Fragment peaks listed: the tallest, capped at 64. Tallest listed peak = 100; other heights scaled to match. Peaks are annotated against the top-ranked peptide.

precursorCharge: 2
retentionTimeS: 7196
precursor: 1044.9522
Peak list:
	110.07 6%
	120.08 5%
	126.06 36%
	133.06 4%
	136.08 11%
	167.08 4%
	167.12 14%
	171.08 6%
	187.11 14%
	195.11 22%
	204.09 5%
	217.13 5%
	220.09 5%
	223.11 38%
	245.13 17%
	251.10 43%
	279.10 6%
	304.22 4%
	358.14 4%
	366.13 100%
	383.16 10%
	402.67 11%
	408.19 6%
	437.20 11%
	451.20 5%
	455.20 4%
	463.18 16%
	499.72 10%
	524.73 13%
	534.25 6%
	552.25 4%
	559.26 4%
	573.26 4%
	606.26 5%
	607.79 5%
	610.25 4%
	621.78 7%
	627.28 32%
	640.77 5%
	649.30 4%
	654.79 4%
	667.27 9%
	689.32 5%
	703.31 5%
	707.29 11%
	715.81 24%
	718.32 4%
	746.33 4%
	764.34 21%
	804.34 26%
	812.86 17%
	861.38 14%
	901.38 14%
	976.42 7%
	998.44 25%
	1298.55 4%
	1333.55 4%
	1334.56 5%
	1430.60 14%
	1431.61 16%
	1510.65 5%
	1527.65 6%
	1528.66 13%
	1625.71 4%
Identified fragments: y1 +N = 133.06, y2 +S = 220.09, y3 +Y = 383.16, y5 +PF = 627.28, y6 +H = 764.34, y8 +PD = 976.42, y11 +PME = 1333.55, y11^2 = 667.27, y12 +P = 1430.60, y12^2 = 715.81, y13 +P = 1527.65, y14^2 +P = 812.86, b2 +SY = 251.10, b3 +D = 366.13, y5-NH3 = 610.25, y6-H2O = 746.33, y12-NH3^2 = 707.29, y13-NH3 = 1510.65, y14-NH3^2 = 804.34, a2 = 223.11, internal-PP-CO = 167.12, internal-PP = 195.11, internal-PF-CO = 217.13, internal-PF = 245.13, internal-YD = 279.10, internal-PME = 358.14, internal-PFY = 408.19, internal-PPME = 455.20, internal-PPPME = 552.25, internal-PPPPME = 649.30, imm. H = 110.07, imm. F = 120.08, imm. Y = 136.08, y11+i = 1334.56, y12+i = 1431.61
Proposed peptides:
#1 SYDVPPPPMEPDHPFYSN - 0.98
Mass error: -1.7 ppm
Share of listed intensity explained: 66%
Bonds covered: 12 of 17
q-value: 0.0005
Precursor neutral mass: 2087.890 Da

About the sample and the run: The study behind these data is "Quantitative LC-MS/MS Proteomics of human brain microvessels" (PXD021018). The sample was prepared from Homo sapiens. Recorded for this sample: material: brain microvessels; extract: tryptic peptides (FASP). Protease used: trypsin. For these measurements the instrument was Q Exactive HF and fragmentation was done by HCD.